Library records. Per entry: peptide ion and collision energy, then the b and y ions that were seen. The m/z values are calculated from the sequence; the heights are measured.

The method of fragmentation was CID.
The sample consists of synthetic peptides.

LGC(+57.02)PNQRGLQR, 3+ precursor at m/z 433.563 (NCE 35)
<peaks>
171.113  7 b2
175.119  4 y1
237.145  1 y4^2
303.178  6 y2
315.196  2 y5^2
331.143  30 b3
379.225  2 y6^2
413.703  6 b7^2
416.262  39 y3
428.196  30 b4
436.246  1 y7^2
442.214  2 b8^2
473.283  2 y4
484.773  100 y8^2
542.239  22 b5
562.785  3 b10^2
564.788  57 y9^2
593.299  83 y10^2
629.384  1 y5
670.298  1 b6
757.443  1 y6
883.420  1 b8
</peaks>

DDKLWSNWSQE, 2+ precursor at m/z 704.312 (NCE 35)
<peaks>
231.061  1 b2
276.119  6 y2
359.156  10 b3
363.151  15 y3
373.179  6 b6^2
430.201  1 b7^2
472.240  24 b4
523.241  9 b8^2
549.230  30 y4
566.757  6 b9^2
589.285  7 y9^2
630.786  40 b10^2
658.320  100 b5
663.273  15 y5
745.352  16 b6
750.305  68 y6
859.394  19 b7
936.385  31 y7
1045.474  32 b8
1049.469  8 y8
1132.506  16 b9
1177.564  2 y9
1260.564  7 b10
1292.591  1 y10
</peaks>

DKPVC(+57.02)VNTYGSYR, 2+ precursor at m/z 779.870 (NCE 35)
<peaks>
244.129  1 b2
338.182  1 y2
341.182  1 b3
407.200  1 b7^2
425.214  2 y3
430.698  1 y7^2
440.250  2 b4
480.233  1 y8^2
482.236  8 y4
539.255  1 b9^2
560.248  2 y9^2
600.281  2 b5
609.782  1 y10^2
611.282  1 b11^2
645.299  7 y5
658.309  100 y11^2
699.349  5 b6
722.356  44 y12^2
746.347  7 y6
813.392  1 b7
860.390  25 y7
914.440  1 b8
959.458  17 y8
1077.503  2 b9
1119.489  42 y9
1134.525  1 b10
1218.557  6 y10
1221.557  1 b11
1315.610  66 y11
1384.620  1 b12
1443.705  1 y12
</peaks>

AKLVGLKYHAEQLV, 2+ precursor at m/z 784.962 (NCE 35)
<peaks>
231.170  1 y2
313.223  2 b3
359.229  1 y3
412.292  6 b4
430.219  1 y7^2
437.281  1 b8^2
469.313  2 b5
488.271  1 y4
494.267  1 y8^2
505.811  1 b9^2
541.329  3 b10^2
559.309  1 y5
579.319  3 y10^2
582.397  12 b6
605.851  3 b11^2
628.854  4 y11^2
669.880  37 b12^2
685.396  14 y12^2
696.367  10 y6
710.492  8 b7
726.422  100 b13^2
749.443  5 y13^2
859.431  9 y7
873.556  5 b8
987.526  8 y8
1010.615  11 b9
1081.652  8 b10
1100.610  3 y9
1157.631  16 y10
1210.694  11 b11
1256.700  5 y11
1338.753  1 b12
1369.784  3 y12
</peaks>

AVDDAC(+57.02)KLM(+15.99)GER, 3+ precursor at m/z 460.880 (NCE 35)
<peaks>
171.113  9 b2
175.119  1 y1
286.140  2 b3
304.162  1 y2
311.155  1 y5^2
361.183  1 y3
375.202  1 y6^2
380.668  1 b7^2
401.167  1 b4
437.210  2 b8^2
455.218  8 y7^2
472.204  1 b5
490.736  5 y8^2
508.218  2 y4
510.728  1 b9^2
539.239  1 b10^2
548.250  9 y9^2
603.760  1 b11^2
605.763  100 y10^2
621.302  1 y5
632.234  1 b6
655.297  1 y11^2
749.397  1 y6
760.329  1 b7
873.413  1 b8
</peaks>